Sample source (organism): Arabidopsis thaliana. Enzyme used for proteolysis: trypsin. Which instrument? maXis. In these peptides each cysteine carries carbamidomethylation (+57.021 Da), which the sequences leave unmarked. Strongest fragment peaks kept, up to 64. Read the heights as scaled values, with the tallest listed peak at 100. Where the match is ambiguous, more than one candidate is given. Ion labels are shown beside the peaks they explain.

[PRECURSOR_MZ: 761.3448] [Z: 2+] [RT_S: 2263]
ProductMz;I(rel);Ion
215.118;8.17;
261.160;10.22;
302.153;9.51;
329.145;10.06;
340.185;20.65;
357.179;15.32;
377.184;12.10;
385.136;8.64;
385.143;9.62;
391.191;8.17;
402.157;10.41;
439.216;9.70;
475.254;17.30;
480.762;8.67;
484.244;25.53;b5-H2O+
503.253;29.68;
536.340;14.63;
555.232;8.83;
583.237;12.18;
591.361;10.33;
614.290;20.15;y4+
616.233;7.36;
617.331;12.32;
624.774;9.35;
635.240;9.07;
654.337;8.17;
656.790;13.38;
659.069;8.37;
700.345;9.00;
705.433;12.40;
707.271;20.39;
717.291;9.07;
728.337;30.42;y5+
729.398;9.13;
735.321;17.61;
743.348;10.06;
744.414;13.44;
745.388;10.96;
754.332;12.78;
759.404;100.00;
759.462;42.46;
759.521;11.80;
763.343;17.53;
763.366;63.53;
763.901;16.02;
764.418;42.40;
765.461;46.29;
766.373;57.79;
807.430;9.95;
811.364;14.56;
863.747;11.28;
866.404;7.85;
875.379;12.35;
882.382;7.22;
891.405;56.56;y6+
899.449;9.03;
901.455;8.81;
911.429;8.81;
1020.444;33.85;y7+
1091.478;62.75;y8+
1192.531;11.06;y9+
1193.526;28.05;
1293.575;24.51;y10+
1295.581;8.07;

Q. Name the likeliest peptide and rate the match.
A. EVTTAEYNEFYR
Match probability: 99%

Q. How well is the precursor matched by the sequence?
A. The mass error is -2.2 ppm, as the calculated m/z is 761.3464.

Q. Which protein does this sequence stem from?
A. Heat shock protein 90-6, mitochondrial (HSP90-6, F4JFN3), residues 365 to 376; it is shared, with other genes numbering 4.

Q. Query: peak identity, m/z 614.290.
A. The ion y4+ gives the peak at m/z 614.290; it corresponds to the last 4 residues (EFYR), charge 1+.

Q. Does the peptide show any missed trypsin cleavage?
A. Zero missed sites.